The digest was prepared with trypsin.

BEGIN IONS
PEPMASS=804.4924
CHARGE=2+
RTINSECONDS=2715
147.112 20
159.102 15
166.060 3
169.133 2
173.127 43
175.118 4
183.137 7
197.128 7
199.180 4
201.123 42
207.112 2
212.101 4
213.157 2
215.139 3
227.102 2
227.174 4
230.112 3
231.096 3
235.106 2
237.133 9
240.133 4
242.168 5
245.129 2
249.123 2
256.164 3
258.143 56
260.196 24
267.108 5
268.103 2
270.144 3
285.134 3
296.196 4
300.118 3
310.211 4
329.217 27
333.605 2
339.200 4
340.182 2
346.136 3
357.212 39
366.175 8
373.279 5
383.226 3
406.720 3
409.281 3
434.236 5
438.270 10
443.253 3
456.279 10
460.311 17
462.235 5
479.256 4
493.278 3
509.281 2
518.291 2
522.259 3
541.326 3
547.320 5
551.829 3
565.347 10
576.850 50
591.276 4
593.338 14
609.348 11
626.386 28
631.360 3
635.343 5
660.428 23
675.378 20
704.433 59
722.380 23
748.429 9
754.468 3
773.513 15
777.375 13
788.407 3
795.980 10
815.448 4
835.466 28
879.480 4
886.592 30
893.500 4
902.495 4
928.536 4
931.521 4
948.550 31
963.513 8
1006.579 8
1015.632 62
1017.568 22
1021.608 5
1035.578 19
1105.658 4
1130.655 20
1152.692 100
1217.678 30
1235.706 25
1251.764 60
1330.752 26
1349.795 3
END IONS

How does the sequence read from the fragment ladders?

A precursor at m/z 804.4924 with charge 2+ means a neutral mass of 1606.970 Da.

The y series goes from the C-terminus, and its starting value is water plus a proton (19.018):
y1 147.112: +128.094 = K
y2 260.196: +113.084 = L/I
y3 373.279: +113.083 = L/I
y4 460.311: +87.032 = S
y6 660.428: +200.117 = maybe L/I + S, or T + V; order not shown
y7 773.513: +113.085 = L/I
y8 886.592: +113.079 = L/I
y9 1015.632: +129.040 = E
y10 1152.692: +137.060 = H
y11 1251.764: +99.072 = V
Last y ion to MH+: 356.21 = a gap that this step does not resolve

Reading from the N-terminal end, the b series starts at a proton (1.007):
b2 201.123: +200.116 = maybe L/I + S, or T + V; order not shown
b3 258.143: +57.020 = G
b4 357.212: +99.069 = V
b5 456.279: +99.067 = V
b6 593.338: +137.059 = H
b7 722.380: +129.042 = E
b8 835.466: +113.086 = L/I
b9 948.550: +113.084 = L/I
b10 1035.578: +87.028 = S
b12 1235.706: +200.128 = maybe L/I + S, or T + V; order not shown
Step from the final b ion to the whole peptide (MH+ - H2O): 354.26 = a gap that this step does not resolve

From b 1035.578, y 460.311 and the neutral mass: 113.10 = L/I

Combined: <gap 200.116>GVVHELLSLSLLK. These steps give only the mass of each gap. Mass does not tell L from I, so L stands for either.

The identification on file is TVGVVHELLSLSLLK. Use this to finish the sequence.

- TV: calculated 200.116, observed 200.116
Total: 1606.966 Da calculated, 1606.970 Da from the precursor.

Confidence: 0.99
Identified fragments: y1 147.112; a2 173.127; LL-CO internal 199.180; b2 201.123; LL internal 227.174; VH internal 237.133; b3-H2O 240.133; VGV internal 256.164; b3 258.143; y2 260.196; HE internal 267.108; a4 329.217; b4-H2O 339.200; b4 357.212; VHE internal 366.175; y3 373.279; b5-H2O 438.270; b5 456.279; y4 460.311; VHEL internal 479.256; HELL internal 493.278; b10-H2O(2+) 509.281; b10(2+) 518.291; a6 565.347; y10(2+) 576.850; b6 593.338; b12-H2O(2+) 609.348; y11(2+) 626.386; y6 660.428; y13(2+) 704.433; b7 722.380; y7 773.513; precursor-NH3(2+) 795.980; b8 835.466; y8 886.592; b9 948.550; y9 1015.632; b10-H2O 1017.568; b10 1035.578; b11-H2O 1130.655; y10 1152.692; b12-H2O 1217.678; b12 1235.706; y11 1251.764; b13-H2O 1330.752